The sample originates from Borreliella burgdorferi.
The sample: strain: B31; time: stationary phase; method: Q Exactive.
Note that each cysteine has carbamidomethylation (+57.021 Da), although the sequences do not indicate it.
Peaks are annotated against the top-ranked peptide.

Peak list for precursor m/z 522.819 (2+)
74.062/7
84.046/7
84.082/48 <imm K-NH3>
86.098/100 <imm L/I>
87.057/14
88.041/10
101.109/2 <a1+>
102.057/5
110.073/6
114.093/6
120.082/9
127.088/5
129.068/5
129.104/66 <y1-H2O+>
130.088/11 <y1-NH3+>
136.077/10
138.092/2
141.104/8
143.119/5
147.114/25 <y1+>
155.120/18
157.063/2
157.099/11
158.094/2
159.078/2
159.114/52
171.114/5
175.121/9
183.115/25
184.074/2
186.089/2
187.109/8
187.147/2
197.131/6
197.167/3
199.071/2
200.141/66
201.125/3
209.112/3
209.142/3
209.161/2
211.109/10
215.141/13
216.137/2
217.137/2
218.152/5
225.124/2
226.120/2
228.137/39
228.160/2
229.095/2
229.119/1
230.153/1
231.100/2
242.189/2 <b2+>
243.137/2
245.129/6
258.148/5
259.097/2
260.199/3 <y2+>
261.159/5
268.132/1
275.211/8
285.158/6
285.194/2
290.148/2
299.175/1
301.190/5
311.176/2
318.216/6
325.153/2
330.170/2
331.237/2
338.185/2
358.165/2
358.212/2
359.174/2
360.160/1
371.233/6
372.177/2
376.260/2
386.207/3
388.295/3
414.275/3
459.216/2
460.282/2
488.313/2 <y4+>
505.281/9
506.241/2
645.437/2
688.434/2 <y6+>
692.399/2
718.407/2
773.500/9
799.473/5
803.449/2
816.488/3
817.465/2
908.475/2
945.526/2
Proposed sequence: KIN[+0.9840]ISN[+0.9840]LIK (confidence 0.98)
PTMs: deamidation on N3 and deamidation on N6